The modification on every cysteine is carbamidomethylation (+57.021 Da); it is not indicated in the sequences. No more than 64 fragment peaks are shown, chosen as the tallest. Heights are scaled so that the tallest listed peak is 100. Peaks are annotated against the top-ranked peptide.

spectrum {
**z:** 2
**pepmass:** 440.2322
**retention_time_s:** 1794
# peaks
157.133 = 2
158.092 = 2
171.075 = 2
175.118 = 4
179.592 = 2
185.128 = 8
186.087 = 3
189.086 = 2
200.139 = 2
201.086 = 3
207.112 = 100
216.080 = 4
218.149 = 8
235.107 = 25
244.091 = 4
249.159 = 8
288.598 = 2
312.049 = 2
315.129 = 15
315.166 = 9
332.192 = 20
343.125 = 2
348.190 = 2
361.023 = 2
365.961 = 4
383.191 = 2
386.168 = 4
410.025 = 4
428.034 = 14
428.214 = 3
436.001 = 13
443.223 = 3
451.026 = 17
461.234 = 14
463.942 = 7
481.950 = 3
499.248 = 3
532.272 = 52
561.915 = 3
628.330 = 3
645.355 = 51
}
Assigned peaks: int(LA-28) = 157.133; int(NA-28) = 158.092; int(LA) = 185.128; int(NA) = 186.087; y2-18 = 200.139; int(AE) = 201.086; a2 = 207.112; y2 = 218.149; b2 = 235.107; int(EN) = 244.091; int(AEN) = 315.129; y3-17 = 315.166; y3 = 332.192; b3 = 348.190; int(AENA) = 386.168; int(LAEN) = 428.214; y4-18 = 443.223; y4 = 461.234; y5 = 532.272; y6-17 = 628.330; y6 = 645.355
Interpretation: AYLAENAK, 0.99
Calculated mass: 878.4498 Da
Share of listed intensity explained: 77%
Source protein: Peptidyl-prolyl cis-trans isomerase (fklB, Q9HVL2)
Residues: 86-93
Taxon: Pseudomonas aeruginosa
Stretches of unproven order: A1-Y2, A7-K8

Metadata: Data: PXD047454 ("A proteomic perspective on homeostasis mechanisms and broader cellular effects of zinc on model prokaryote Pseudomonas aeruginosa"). The sample was obtained from Pseudomonas aeruginosa PAO1. The digest was prepared with trypsin. Instrument used: Q Exactive.